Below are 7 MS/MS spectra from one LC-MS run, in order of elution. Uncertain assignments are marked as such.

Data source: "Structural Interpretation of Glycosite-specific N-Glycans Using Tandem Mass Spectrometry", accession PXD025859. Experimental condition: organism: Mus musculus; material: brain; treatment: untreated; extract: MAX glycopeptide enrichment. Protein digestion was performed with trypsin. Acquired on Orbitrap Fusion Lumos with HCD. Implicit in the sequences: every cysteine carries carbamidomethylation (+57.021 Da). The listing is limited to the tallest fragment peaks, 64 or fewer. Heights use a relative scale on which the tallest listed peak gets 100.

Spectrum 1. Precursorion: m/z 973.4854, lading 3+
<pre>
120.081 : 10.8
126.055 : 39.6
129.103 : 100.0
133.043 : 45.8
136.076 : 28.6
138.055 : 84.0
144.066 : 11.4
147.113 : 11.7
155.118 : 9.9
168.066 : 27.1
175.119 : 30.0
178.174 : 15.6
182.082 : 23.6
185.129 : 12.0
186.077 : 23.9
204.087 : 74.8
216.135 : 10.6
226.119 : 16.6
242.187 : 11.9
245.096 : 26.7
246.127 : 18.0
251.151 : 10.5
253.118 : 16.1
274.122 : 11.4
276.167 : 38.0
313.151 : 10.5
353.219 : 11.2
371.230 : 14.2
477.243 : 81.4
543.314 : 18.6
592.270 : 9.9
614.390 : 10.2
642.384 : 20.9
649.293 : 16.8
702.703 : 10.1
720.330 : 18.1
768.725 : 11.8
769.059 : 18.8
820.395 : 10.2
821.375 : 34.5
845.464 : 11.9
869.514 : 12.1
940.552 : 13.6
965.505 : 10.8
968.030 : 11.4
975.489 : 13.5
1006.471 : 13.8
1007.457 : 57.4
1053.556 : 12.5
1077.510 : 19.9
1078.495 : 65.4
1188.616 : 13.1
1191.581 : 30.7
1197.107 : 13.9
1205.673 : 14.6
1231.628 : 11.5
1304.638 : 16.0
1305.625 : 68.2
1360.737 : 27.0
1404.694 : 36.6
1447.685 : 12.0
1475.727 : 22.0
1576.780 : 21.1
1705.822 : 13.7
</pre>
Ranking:
1. NSKPVHTTILNPHIHLMGDESACIAY | 60%
Assignments:
<pre>
120.081 : 10.8 (?)
126.055 : 39.6 (?)
129.103 : 100.0 (?)
133.043 : 45.8 (imm. C(cam))
136.076 : 28.6 (imm. Y)
138.055 : 84.0 (?)
144.066 : 11.4 (?)
147.113 : 11.7 (?)
155.118 : 9.9 (?)
168.066 : 27.1 (?)
175.119 : 30.0 (?)
178.174 : 15.6 (?)
182.082 : 23.6 (y1)
185.129 : 12.0 (?)
186.077 : 23.9 (?)
204.087 : 74.8 (?)
216.135 : 10.6 (?)
226.119 : 16.6 (?)
242.187 : 11.9 (?)
245.096 : 26.7 (?)
246.127 : 18.0 (?)
251.151 : 10.5 (?)
253.118 : 16.1 (y2)
274.122 : 11.4 (?)
276.167 : 38.0 (?)
313.151 : 10.5 (b3-17)
353.219 : 11.2 (?)
371.230 : 14.2 (?)
477.243 : 81.4 (?)
543.314 : 18.6 (?)
592.270 : 9.9 (?)
614.390 : 10.2 (?)
642.384 : 20.9 (?)
649.293 : 16.8 (?)
702.703 : 10.1 (?)
720.330 : 18.1 (?)
768.725 : 11.8 (?)
769.059 : 18.8 (?)
820.395 : 10.2 (?)
821.375 : 34.5 (?)
845.464 : 11.9 (b15^2+)
869.514 : 12.1 (?)
940.552 : 13.6 (?)
965.505 : 10.8 (?)
968.030 : 11.4 (?)
975.489 : 13.5 (?)
1006.471 : 13.8 (?)
1007.457 : 57.4 (?)
1053.556 : 12.5 (b19^2+)
1077.510 : 19.9 (?)
1078.495 : 65.4 (?)
1188.616 : 13.1 (?)
1191.581 : 30.7 (?)
1197.107 : 13.9 (b22^2+)
1205.673 : 14.6 (b11)
1231.628 : 11.5 (?)
1304.638 : 16.0 (?)
1305.625 : 68.2 (?)
1360.737 : 27.0 (?)
1404.694 : 36.6 (?)
1447.685 : 12.0 (?)
1475.727 : 22.0 (?)
1576.780 : 21.1 (?)
1705.822 : 13.7 (?)
</pre>

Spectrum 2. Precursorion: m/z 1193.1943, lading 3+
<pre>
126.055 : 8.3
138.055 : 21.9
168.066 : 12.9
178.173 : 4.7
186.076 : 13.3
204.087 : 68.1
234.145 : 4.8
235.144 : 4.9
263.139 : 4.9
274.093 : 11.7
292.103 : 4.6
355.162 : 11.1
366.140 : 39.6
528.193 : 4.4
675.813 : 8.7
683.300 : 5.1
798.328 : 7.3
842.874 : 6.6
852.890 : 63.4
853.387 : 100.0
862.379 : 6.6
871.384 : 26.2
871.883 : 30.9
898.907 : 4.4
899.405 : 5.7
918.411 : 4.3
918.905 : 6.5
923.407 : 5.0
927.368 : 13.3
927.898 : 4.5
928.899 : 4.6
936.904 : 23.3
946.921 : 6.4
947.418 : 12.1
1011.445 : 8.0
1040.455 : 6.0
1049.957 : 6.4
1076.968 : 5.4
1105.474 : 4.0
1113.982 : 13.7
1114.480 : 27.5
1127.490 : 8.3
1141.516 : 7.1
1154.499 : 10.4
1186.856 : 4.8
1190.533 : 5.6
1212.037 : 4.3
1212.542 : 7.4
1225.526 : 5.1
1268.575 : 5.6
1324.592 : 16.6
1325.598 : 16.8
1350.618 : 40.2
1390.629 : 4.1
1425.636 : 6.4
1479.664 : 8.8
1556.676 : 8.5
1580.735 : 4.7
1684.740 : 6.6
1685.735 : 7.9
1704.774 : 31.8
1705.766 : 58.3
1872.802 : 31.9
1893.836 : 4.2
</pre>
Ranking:
1. YVSSDGTEKEEVTMQGMPQ[Deamidated]EPVNIEDGDNYSK | 85%
2. YVSSDGTEKEEVTMQGMPQEPVNIEDGDNYSK as its M+1 isotope | 10%
Deamidation and a 13C precursor both add about 1 Da.
Assignments for the leading candidate:
<pre>
126.055 : 8.3 (?)
138.055 : 21.9 (?)
168.066 : 12.9 (?)
178.173 : 4.7 (?)
186.076 : 13.3 (?)
204.087 : 68.1 (?)
234.145 : 4.8 (y2)
235.144 : 4.9 (a2)
263.139 : 4.9 (b2)
274.093 : 11.7 (?)
292.103 : 4.6 (?)
355.162 : 11.1 (?)
366.140 : 39.6 (?)
528.193 : 4.4 (?)
675.813 : 8.7 (y12^2+)
683.300 : 5.1 (y6)
798.328 : 7.3 (y7)
842.874 : 6.6 (b15^2+)
852.890 : 63.4 (?)
853.387 : 100.0 (y15^2+)
862.379 : 6.6 (b16-18^2+)
871.384 : 26.2 (b16^2+)
871.883 : 30.9 (b16^2+ M+1)
898.907 : 4.4 (?)
899.405 : 5.7 (?)
918.411 : 4.3 (?)
918.905 : 6.5 (y16^2+)
923.407 : 5.0 (?)
927.368 : 13.3 (y8)
927.898 : 4.5 (b17-18^2+)
928.899 : 4.6 (?)
936.904 : 23.3 (b17^2+)
946.921 : 6.4 (?)
947.418 : 12.1 (y17^2+)
1011.445 : 8.0 (y18^2+)
1040.455 : 6.0 (y9)
1049.957 : 6.4 (b19^2+)
1076.968 : 5.4 (y19^2+)
1105.474 : 4.0 (b20-18^2+)
1113.982 : 13.7 (?)
1114.480 : 27.5 (b20^2+)
1127.490 : 8.3 (y20^2+)
1141.516 : 7.1 (?)
1154.499 : 10.4 (y10)
1186.856 : 4.8 (?)
1190.533 : 5.6 (?)
1212.037 : 4.3 (?)
1212.542 : 7.4 (b22^2+)
1225.526 : 5.1 (b11)
1268.575 : 5.6 (?)
1324.592 : 16.6 (b12)
1325.598 : 16.8 (b12 M+1)
1350.618 : 40.2 (y12)
1390.629 : 4.1 (b25^2+)
1425.636 : 6.4 (b13)
1479.664 : 8.8 (y13)
1556.676 : 8.5 (b14)
1580.735 : 4.7 (?)
1684.740 : 6.6 (b15)
1685.735 : 7.9 (b15 M+1)
1704.774 : 31.8 (?)
1705.766 : 58.3 (y15)
1872.802 : 31.9 (b17)
1893.836 : 4.2 (y17)
</pre>

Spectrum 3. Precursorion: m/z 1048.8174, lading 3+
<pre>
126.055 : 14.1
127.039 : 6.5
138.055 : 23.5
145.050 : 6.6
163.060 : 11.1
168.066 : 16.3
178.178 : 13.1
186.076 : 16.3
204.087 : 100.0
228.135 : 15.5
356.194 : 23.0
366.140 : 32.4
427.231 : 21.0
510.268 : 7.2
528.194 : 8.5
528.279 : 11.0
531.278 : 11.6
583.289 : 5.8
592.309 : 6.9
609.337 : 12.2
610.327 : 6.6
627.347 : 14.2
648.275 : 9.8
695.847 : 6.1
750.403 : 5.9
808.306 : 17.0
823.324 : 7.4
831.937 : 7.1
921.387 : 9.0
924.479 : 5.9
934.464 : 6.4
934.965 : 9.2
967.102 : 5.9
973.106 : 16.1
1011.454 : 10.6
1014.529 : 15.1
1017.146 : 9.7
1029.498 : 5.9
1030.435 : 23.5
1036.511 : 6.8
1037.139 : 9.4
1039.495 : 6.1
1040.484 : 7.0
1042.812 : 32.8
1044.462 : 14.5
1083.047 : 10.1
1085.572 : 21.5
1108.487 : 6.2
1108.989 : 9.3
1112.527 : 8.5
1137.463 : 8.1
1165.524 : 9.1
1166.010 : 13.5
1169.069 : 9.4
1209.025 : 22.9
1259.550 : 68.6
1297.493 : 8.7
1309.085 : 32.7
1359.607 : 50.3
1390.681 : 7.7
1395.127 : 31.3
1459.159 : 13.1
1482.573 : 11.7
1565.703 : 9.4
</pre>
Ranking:
1. LNQATVTSNRPGLFYGQCSEICGSNHSF | 99%
Assignments:
<pre>
126.055 : 14.1 (?)
127.039 : 6.5 (?)
138.055 : 23.5 (?)
145.050 : 6.6 (?)
163.060 : 11.1 (?)
168.066 : 16.3 (?)
178.178 : 13.1 (?)
186.076 : 16.3 (?)
204.087 : 100.0 (?)
228.135 : 15.5 (b2)
356.194 : 23.0 (b3)
366.140 : 32.4 (?)
427.231 : 21.0 (b4)
510.268 : 7.2 (b5-18)
528.194 : 8.5 (?)
528.279 : 11.0 (b5)
531.278 : 11.6 (?)
583.289 : 5.8 (?)
592.309 : 6.9 (?)
609.337 : 12.2 (b6-18)
610.327 : 6.6 (b6-17)
627.347 : 14.2 (b6)
648.275 : 9.8 (y6)
695.847 : 6.1 (?)
750.403 : 5.9 (b14^2+)
808.306 : 17.0 (y7)
823.324 : 7.4 (y14^2+)
831.937 : 7.1 (b15^2+)
921.387 : 9.0 (y8)
924.479 : 5.9 (b17^2+)
934.464 : 6.4 (?)
934.965 : 9.2 (?)
967.102 : 5.9 (?)
973.106 : 16.1 (y26^3+)
1011.454 : 10.6 (?)
1014.529 : 15.1 (?)
1017.146 : 9.7 (?)
1029.498 : 5.9 (?)
1030.435 : 23.5 (y18^2+)
1036.511 : 6.8 (?)
1037.139 : 9.4 (?)
1039.495 : 6.1 (b19-17^2+)
1040.484 : 7.0 (?)
1042.812 : 32.8 (parent-18^3+)
1044.462 : 14.5 (?)
1083.047 : 10.1 (?)
1085.572 : 21.5 (b10)
1108.487 : 6.2 (y19^2+)
1108.989 : 9.3 (y19^2+ M+1)
1112.527 : 8.5 (b20^2+)
1137.463 : 8.1 (y10)
1165.524 : 9.1 (?)
1166.010 : 13.5 (?)
1169.069 : 9.4 (b21^2+)
1209.025 : 22.9 (y21^2+)
1259.550 : 68.6 (y22^2+)
1297.493 : 8.7 (y11)
1309.085 : 32.7 (y23^2+)
1359.607 : 50.3 (y24^2+)
1390.681 : 7.7 (?)
1395.127 : 31.3 (y25^2+)
1459.159 : 13.1 (y26^2+)
1482.573 : 11.7 (y13)
1565.703 : 9.4 (?)
</pre>

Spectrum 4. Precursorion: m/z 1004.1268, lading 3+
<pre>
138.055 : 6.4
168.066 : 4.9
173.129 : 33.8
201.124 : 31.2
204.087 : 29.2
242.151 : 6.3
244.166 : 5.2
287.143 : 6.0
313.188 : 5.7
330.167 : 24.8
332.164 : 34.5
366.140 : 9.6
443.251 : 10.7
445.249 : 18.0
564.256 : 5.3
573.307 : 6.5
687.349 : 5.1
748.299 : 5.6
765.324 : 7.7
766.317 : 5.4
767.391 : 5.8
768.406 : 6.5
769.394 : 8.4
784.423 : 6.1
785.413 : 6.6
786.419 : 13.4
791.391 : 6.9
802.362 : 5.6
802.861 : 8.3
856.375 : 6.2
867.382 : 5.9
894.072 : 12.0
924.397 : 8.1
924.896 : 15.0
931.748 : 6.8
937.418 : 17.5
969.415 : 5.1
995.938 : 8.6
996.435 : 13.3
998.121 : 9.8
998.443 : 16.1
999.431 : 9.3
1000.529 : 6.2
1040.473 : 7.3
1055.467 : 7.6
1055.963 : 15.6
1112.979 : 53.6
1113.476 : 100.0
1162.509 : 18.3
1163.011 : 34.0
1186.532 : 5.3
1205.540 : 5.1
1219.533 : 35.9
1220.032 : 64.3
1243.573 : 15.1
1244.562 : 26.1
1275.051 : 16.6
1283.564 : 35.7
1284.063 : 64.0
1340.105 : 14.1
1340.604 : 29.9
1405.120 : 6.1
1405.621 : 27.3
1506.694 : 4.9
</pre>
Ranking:
1. SIMIQNVDVYDEGPYTCSVQTDNHPK | 90%
Assignments:
<pre>
138.055 : 6.4 (?)
168.066 : 4.9 (?)
173.129 : 33.8 (a2)
201.124 : 31.2 (b2)
204.087 : 29.2 (?)
242.151 : 6.3 (internal IQ)
244.166 : 5.2 (y2)
287.143 : 6.0 (?)
313.188 : 5.7 (?)
330.167 : 24.8 (?)
332.164 : 34.5 (b3)
366.140 : 9.6 (?)
443.251 : 10.7 (?)
445.249 : 18.0 (b4)
564.256 : 5.3 (?)
573.307 : 6.5 (b5)
687.349 : 5.1 (b6)
748.299 : 5.6 (?)
765.324 : 7.7 (?)
766.317 : 5.4 (?)
767.391 : 5.8 (?)
768.406 : 6.5 (b7-18)
769.394 : 8.4 (b7-17)
784.423 : 6.1 (?)
785.413 : 6.6 (?)
786.419 : 13.4 (b7)
791.391 : 6.9 (?)
802.362 : 5.6 (y14^2+)
802.861 : 8.3 (y14^2+ M+1)
856.375 : 6.2 (?)
867.382 : 5.9 (?)
894.072 : 12.0 (?)
924.397 : 8.1 (y16^2+)
924.896 : 15.0 (y16^2+ M+1)
931.748 : 6.8 (?)
937.418 : 17.5 (y24^3+)
969.415 : 5.1 (?)
995.938 : 8.6 (?)
996.435 : 13.3 (?)
998.121 : 9.8 (parent-18^3+)
998.443 : 16.1 (parent-17^3+)
999.431 : 9.3 (?)
1000.529 : 6.2 (?)
1040.473 : 7.3 (?)
1055.467 : 7.6 (y18^2+)
1055.963 : 15.6 (y18^2+ M+1)
1112.979 : 53.6 (y19^2+)
1113.476 : 100.0 (y19^2+ M+1)
1162.509 : 18.3 (y20^2+)
1163.011 : 34.0 (y20^2+ M+1)
1186.532 : 5.3 (?)
1205.540 : 5.1 (?)
1219.533 : 35.9 (y21^2+)
1220.032 : 64.3 (y21^2+ M+1)
1243.573 : 15.1 (?)
1244.562 : 26.1 (?)
1275.051 : 16.6 (y22-17^2+)
1283.564 : 35.7 (y22^2+)
1284.063 : 64.0 (y22^2+ M+1)
1340.105 : 14.1 (y23^2+)
1340.604 : 29.9 (y23^2+ M+1)
1405.120 : 6.1 (?)
1405.621 : 27.3 (y24^2+)
1506.694 : 4.9 (?)
</pre>

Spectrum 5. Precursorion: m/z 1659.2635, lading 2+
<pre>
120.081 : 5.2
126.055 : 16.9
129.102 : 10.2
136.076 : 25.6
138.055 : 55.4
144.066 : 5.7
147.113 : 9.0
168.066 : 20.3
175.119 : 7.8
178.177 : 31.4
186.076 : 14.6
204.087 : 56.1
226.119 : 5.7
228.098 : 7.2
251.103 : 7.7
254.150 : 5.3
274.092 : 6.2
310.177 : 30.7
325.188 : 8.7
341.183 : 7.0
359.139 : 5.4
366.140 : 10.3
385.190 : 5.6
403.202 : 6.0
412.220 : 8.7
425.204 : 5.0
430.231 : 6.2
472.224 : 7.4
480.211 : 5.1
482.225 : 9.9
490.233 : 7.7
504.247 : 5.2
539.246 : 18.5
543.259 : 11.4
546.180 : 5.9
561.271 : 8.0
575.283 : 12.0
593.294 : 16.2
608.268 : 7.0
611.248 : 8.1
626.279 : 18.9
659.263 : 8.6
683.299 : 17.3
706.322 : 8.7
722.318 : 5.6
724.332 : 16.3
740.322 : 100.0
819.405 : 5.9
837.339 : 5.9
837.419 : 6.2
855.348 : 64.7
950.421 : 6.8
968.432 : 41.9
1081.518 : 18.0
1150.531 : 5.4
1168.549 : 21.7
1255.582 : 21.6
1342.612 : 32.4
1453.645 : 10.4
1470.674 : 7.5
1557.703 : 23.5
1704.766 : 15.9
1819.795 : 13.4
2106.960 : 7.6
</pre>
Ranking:
1. LAYSSAMLSSAESSLDFSQSSSLLN[Deamidated]GGSGGDYK | 99%
Assignments:
<pre>
120.081 : 5.2 (imm. F)
126.055 : 16.9 (?)
129.102 : 10.2 (y1-18)
136.076 : 25.6 (imm. Y)
138.055 : 55.4 (?)
144.066 : 5.7 (?)
147.113 : 9.0 (y1)
168.066 : 20.3 (?)
175.119 : 7.8 (?)
178.177 : 31.4 (?)
186.076 : 14.6 (?)
204.087 : 56.1 (?)
226.119 : 5.7 (?)
228.098 : 7.2 (?)
251.103 : 7.7 (internal YS)
254.150 : 5.3 (?)
274.092 : 6.2 (?)
310.177 : 30.7 (y2)
325.188 : 8.7 (?)
341.183 : 7.0 (?)
359.139 : 5.4 (?)
366.140 : 10.3 (?)
385.190 : 5.6 (?)
403.202 : 6.0 (internal SAML)
412.220 : 8.7 (?)
425.204 : 5.0 (y3)
430.231 : 6.2 (?)
472.224 : 7.4 (?)
480.211 : 5.1 (?)
482.225 : 9.9 (y4)
490.233 : 7.7 (?)
504.247 : 5.2 (b5-18)
539.246 : 18.5 (y5)
543.259 : 11.4 (?)
546.180 : 5.9 (?)
561.271 : 8.0 (?)
575.283 : 12.0 (b6-18)
593.294 : 16.2 (b6)
608.268 : 7.0 (y6-18)
611.248 : 8.1 (?)
626.279 : 18.9 (y6)
659.263 : 8.6 (?)
683.299 : 17.3 (y7)
706.322 : 8.7 (b7-18)
722.318 : 5.6 (y8-18)
724.332 : 16.3 (b7)
740.322 : 100.0 (y8)
819.405 : 5.9 (b8-18)
837.339 : 5.9 (y9-18)
837.419 : 6.2 (b8)
855.348 : 64.7 (y9)
950.421 : 6.8 (y10-18)
968.432 : 41.9 (y10)
1081.518 : 18.0 (y11)
1150.531 : 5.4 (y12-18)
1168.549 : 21.7 (y12)
1255.582 : 21.6 (y13)
1342.612 : 32.4 (y14)
1453.645 : 10.4 (y15-17)
1470.674 : 7.5 (y15)
1557.703 : 23.5 (y16)
1704.766 : 15.9 (y17)
1819.795 : 13.4 (y18)
2106.960 : 7.6 (y21)
</pre>

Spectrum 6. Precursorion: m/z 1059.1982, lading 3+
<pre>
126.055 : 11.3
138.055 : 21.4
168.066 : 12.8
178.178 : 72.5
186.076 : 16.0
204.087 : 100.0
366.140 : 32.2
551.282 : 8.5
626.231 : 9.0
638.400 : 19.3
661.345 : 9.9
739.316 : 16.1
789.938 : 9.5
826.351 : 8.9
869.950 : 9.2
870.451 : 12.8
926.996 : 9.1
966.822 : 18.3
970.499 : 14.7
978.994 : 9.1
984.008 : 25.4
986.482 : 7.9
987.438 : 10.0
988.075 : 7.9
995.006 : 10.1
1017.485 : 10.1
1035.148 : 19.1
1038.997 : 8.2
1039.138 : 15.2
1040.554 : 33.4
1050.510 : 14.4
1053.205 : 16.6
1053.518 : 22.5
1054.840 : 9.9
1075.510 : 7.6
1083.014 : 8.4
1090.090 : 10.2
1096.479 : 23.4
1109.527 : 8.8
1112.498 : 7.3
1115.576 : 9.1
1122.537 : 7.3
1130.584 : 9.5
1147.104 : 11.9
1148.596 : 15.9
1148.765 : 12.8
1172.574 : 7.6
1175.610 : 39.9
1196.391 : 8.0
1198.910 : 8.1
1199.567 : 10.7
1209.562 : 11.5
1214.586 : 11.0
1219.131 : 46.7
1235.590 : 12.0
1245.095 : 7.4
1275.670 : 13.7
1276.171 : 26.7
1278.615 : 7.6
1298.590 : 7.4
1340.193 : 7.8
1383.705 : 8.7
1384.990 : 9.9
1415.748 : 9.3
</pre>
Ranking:
1. MFMSELSGNVIDICPVGALTSKPYAFTAR | 90%
Assignments:
<pre>
126.055 : 11.3 (?)
138.055 : 21.4 (?)
168.066 : 12.8 (?)
178.178 : 72.5 (?)
186.076 : 16.0 (?)
204.087 : 100.0 (?)
366.140 : 32.2 (?)
551.282 : 8.5 (?)
626.231 : 9.0 (b5)
638.400 : 19.3 (?)
661.345 : 9.9 (?)
739.316 : 16.1 (b6)
789.938 : 9.5 (y15^2+)
826.351 : 8.9 (b7)
869.950 : 9.2 (y16^2+)
870.451 : 12.8 (y16^2+ M+1)
926.996 : 9.1 (?)
966.822 : 18.3 (?)
970.499 : 14.7 (?)
978.994 : 9.1 (?)
984.008 : 25.4 (y18^2+)
986.482 : 7.9 (?)
987.438 : 10.0 (?)
988.075 : 7.9 (?)
995.006 : 10.1 (?)
1017.485 : 10.1 (?)
1035.148 : 19.1 (?)
1038.997 : 8.2 (?)
1039.138 : 15.2 (?)
1040.554 : 33.4 (y9)
1050.510 : 14.4 (?)
1053.205 : 16.6 (?)
1053.518 : 22.5 (parent-17^3+)
1054.840 : 9.9 (?)
1075.510 : 7.6 (?)
1083.014 : 8.4 (?)
1090.090 : 10.2 (y20^2+)
1096.479 : 23.4 (b10)
1109.527 : 8.8 (?)
1112.498 : 7.3 (?)
1115.576 : 9.1 (?)
1122.537 : 7.3 (?)
1130.584 : 9.5 (?)
1147.104 : 11.9 (y21^2+)
1148.596 : 15.9 (?)
1148.765 : 12.8 (?)
1172.574 : 7.6 (?)
1175.610 : 39.9 (y22^2+)
1196.391 : 8.0 (?)
1198.910 : 8.1 (?)
1199.567 : 10.7 (?)
1209.562 : 11.5 (b11)
1214.586 : 11.0 (?)
1219.131 : 46.7 (y23^2+)
1235.590 : 12.0 (?)
1245.095 : 7.4 (?)
1275.670 : 13.7 (y24^2+)
1276.171 : 26.7 (y24^2+ M+1)
1278.615 : 7.6 (?)
1298.590 : 7.4 (?)
1340.193 : 7.8 (y25^2+)
1383.705 : 8.7 (y26^2+)
1384.990 : 9.9 (?)
1415.748 : 9.3 (?)
</pre>

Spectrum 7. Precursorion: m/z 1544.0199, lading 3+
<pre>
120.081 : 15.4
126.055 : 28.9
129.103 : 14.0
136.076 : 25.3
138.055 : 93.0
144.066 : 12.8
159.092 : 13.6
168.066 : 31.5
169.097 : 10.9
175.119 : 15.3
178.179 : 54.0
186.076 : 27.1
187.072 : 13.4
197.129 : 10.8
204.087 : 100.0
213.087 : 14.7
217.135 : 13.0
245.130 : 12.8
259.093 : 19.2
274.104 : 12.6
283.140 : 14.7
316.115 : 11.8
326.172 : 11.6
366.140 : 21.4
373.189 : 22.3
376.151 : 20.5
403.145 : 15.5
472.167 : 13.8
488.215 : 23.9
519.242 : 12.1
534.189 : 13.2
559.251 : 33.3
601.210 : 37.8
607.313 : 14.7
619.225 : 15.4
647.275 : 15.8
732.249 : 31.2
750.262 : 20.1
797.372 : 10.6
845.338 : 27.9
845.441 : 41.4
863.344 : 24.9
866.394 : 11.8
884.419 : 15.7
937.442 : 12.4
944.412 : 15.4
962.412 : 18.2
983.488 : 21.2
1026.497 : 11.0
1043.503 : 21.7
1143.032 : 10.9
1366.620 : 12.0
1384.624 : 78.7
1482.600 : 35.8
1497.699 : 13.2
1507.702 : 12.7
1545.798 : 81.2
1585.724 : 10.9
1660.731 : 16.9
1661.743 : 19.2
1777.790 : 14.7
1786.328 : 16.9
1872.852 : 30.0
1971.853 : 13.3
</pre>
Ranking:
1. SESGEEMLVPFQDAPVEVEENTELPDYLPEDES[Phospho]PTKEQDK | 85%
Assignments:
<pre>
120.081 : 15.4 (imm. F)
126.055 : 28.9 (?)
129.103 : 14.0 (y1-18)
136.076 : 25.3 (imm. Y)
138.055 : 93.0 (?)
144.066 : 12.8 (?)
159.092 : 13.6 (?)
168.066 : 31.5 (?)
169.097 : 10.9 (?)
175.119 : 15.3 (?)
178.179 : 54.0 (?)
186.076 : 27.1 (?)
187.072 : 13.4 (?)
197.129 : 10.8 (?)
204.087 : 100.0 (?)
213.087 : 14.7 (?)
217.135 : 13.0 (?)
245.130 : 12.8 (?)
259.093 : 19.2 (?)
274.104 : 12.6 (internal ESG)
283.140 : 14.7 (?)
316.115 : 11.8 (internal GEE)
326.172 : 11.6 (internal PVE)
366.140 : 21.4 (?)
373.189 : 22.3 (internal PFQ)
376.151 : 20.5 (internal PDY)
403.145 : 15.5 (internal ESGE)
472.167 : 13.8 (b5-18)
488.215 : 23.9 (internal PFQD)
519.242 : 12.1 (y4)
534.189 : 13.2 (?)
559.251 : 33.3 (internal PFQDA)
601.210 : 37.8 (b6-18)
607.313 : 14.7 (?)
619.225 : 15.4 (b6)
647.275 : 15.8 (?)
732.249 : 31.2 (b7-18)
750.262 : 20.1 (b7)
797.372 : 10.6 (?)
845.338 : 27.9 (b8-18)
845.441 : 41.4 (y7)
863.344 : 24.9 (b8)
866.394 : 11.8 (?)
884.419 : 15.7 (?)
937.442 : 12.4 (?)
944.412 : 15.4 (b9-18)
962.412 : 18.2 (b9)
983.488 : 21.2 (?)
1026.497 : 11.0 (?)
1043.503 : 21.7 (y9-98)
1143.032 : 10.9 (?)
1366.620 : 12.0 (?)
1384.624 : 78.7 (y12-98)
1482.600 : 35.8 (y12)
1497.699 : 13.2 (y13-98)
1507.702 : 12.7 (?)
1545.798 : 81.2 (?)
1585.724 : 10.9 (?)
1660.731 : 16.9 (?)
1661.743 : 19.2 (?)
1777.790 : 14.7 (y30-17^2+)
1786.328 : 16.9 (?)
1872.852 : 30.0 (y16-98)
1971.853 : 13.3 (?)
</pre>